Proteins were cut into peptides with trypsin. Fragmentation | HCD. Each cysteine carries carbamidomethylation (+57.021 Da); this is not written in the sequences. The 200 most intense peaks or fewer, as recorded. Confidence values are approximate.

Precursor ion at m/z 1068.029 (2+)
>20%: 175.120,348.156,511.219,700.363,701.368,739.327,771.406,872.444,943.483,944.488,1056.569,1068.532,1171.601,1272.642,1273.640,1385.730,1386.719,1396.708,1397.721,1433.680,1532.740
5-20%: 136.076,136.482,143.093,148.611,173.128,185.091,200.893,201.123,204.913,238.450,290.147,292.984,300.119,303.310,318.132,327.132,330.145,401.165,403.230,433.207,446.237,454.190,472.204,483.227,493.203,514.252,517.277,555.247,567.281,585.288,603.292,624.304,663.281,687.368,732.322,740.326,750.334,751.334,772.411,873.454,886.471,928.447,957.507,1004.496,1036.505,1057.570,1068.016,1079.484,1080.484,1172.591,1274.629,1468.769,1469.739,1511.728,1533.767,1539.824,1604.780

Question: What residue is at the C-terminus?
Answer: Arginine (R)

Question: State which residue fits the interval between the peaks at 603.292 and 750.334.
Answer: The gap is 147.042, which matches methionine (M) with oxidation, residue mass 147.035.

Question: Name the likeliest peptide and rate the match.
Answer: {"ISETTAM(ox)ITDIATAPAEIDR": "99%"}

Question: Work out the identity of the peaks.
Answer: a2 = 173.128 | y1 = 175.120 | b2 = 201.123 | y2 = 290.147 | internal SET-H2O = 300.119 | internal SET = 318.132 | y3 = 403.230 | b5-H2O = 514.252 | b6-H2O = 585.288 | b6 = 603.292 | y6 = 700.363 | y6 M+1 = 701.368 | b7-H2O = 732.322 | b7 = 750.334 | b7 M+1 = 751.334 | y7 = 771.406 | y7 M+1 = 772.411 | y8 = 872.444 | y8 M+1 = 873.454 | y9 = 943.483 | y9 M+1 = 944.488 | y10 = 1056.569 | y10 M+1 = 1057.570 | b10 = 1079.484 | b10 M+1 = 1080.484 | y11 = 1171.601 | y12 = 1272.642 | y12 M+1 = 1273.640 | y13 = 1385.730 | y14-CH4SO = 1468.769 | b15 = 1532.740

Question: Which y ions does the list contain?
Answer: y1, y2, y3, y6, y7, y8, y9, y10, y11, y12 and y13.

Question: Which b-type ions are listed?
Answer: b2, b6, b7, b10 and b15.

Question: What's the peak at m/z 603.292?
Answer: Peak m/z 603.292 -> b6: the first 6 residues (ISETTA), charge 1+.

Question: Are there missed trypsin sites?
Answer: None.